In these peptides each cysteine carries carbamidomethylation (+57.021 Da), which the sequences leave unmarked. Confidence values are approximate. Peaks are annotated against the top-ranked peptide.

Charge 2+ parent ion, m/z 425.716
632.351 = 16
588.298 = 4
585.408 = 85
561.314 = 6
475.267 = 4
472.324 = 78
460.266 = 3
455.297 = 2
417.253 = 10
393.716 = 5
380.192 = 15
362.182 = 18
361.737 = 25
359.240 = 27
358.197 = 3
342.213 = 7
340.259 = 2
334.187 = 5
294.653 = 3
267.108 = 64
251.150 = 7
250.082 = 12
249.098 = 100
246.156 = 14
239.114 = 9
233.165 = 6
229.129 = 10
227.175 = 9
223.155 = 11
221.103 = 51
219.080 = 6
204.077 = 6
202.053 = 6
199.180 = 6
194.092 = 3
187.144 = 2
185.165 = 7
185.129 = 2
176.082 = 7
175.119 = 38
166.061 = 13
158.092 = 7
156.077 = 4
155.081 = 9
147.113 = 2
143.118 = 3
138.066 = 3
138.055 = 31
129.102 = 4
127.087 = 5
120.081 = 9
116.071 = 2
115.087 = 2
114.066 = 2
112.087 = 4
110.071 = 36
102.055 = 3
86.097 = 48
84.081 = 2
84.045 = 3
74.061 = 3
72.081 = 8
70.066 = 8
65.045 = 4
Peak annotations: 175.119 y1 +R, 460.266 y3 +WV, 561.314 y4 +T, 632.351 y5 +A, 219.080 b2 +AM[Oxidation], 158.092 y1-NH3, 155.081 b2-CH4SO, 393.716 prec-CH4SO²⁺, 72.081 V immonium, 74.061 T immonium, 112.087 R-NH3 immonium
Sequence: AM[Oxidation]ATWVR
Match probability: 0.90
Lower-ranked matches: none found
Formula: C37H59N11O10S
Calculated monoisotopic mass: 849.4167 Da
Measured neutral mass: 849.417 Da

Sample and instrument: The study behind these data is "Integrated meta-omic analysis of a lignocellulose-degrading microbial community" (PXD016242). Sample conditions: organism: SEM1b microbial consortium (Ruminiclostridium thermocellum, Coprothermobacter proteolyticus, Methanothermobacter thermautotrophicus and others); material: cells from culture; medium: spruce cellulose medium; time: 23 h. Proteins were digested with trypsin. Acquired on Q Exactive with HCD.